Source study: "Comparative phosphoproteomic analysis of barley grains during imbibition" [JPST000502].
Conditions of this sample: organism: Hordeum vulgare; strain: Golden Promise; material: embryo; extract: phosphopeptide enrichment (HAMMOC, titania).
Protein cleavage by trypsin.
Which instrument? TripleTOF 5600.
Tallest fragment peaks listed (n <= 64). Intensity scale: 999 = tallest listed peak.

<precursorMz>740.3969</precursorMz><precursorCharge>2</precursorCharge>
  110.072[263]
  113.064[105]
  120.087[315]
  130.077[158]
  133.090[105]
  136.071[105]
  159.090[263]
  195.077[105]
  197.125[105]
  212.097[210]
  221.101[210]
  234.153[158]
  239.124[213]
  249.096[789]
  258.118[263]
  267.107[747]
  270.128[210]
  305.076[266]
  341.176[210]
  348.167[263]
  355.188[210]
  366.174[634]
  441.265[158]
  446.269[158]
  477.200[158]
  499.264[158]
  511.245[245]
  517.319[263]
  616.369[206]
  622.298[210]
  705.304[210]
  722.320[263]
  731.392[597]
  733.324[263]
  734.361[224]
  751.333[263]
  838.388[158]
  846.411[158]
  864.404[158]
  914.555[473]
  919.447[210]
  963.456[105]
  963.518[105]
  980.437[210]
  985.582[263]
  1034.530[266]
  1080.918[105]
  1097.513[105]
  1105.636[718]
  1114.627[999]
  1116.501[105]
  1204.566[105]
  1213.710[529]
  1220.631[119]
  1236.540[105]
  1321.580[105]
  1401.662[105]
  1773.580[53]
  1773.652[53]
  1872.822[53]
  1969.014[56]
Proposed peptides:
1. EHVEAGQIVAWLK [probable, 90%]
PTMs: none
Calculated mass: 1478.7882 Da
Precursor mass error: -6.0 ppm
Share of listed intensity explained: 50%
Bond coverage: 7 of 12
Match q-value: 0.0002
Measured neutral mass: 1478.779 Da
Order not shown by the fragments: E1-H2, G6-Q7, I8-V9, W11-K13
Peak labels:
110.072 immonium H
159.090 immonium W
249.096 b2-H2O
267.107 b2
348.167 b3-H2O
366.174 b3
446.269 y3
477.200 b4-H2O
517.319 y4
731.392 precursor-H2O 2+
733.324 b7-H2O
751.333 b7
846.411 b8-H2O
914.555 y8
985.582 y9
1034.530 b10
1114.627 y10
1213.710 y11